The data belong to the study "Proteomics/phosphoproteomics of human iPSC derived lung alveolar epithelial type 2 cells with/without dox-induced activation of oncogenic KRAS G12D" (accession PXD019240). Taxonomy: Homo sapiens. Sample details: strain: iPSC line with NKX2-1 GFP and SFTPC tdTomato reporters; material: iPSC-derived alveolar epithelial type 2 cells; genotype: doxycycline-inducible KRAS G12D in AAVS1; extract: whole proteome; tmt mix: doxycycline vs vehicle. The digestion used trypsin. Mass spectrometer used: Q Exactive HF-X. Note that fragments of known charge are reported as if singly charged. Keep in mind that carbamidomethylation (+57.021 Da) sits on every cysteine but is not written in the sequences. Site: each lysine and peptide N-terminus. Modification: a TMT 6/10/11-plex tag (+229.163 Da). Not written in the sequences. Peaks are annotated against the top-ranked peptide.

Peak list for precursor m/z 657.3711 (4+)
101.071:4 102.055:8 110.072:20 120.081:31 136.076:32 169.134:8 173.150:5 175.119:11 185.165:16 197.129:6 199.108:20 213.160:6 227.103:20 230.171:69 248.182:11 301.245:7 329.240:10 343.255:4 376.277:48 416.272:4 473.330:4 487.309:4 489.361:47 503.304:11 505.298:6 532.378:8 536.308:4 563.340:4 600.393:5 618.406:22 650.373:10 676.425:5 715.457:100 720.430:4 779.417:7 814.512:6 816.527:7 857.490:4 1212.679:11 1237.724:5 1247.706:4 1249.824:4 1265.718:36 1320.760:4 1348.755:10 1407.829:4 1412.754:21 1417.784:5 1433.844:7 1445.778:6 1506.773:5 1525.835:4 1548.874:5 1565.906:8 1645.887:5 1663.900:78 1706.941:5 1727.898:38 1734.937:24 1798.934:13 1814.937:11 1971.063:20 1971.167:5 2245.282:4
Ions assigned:
102.055	immonium E
120.081	immonium F
199.108	internal PE-CO
227.103	internal PE
230.171	intact tag
301.245	a1
329.240	b1
376.277	y1
416.272	b2
487.309	internal EK
489.361	y2
503.304	b3
600.393	y3-H2O
618.406	y3
650.373	b4
715.457	y4
779.417	b5
1237.724	a7
1247.706	b7-H2O
1265.718	b7
1348.755	b8-CH4SO
1412.754	b8
1525.835	b9
1548.874	b10-CH4SO
1663.900	b11-CH4SO
1727.898	b11
1734.937	b12-CH4SO
1798.934	b12
Peptide call: VSSFEEKM[+15.9949]ISDAIPELK [near certain, 99%]
Chemical formula: C109[13C]12H199N22[15N]3O36S | Calculated monoisotopic mass: 2625.4544 Da | Precursor error: +0.3 ppm | Explained intensity: 70% | Organism: Homo sapiens | Measured neutral mass: 2625.455 Da | Stretches of unproven order: E6-K7, S10-D11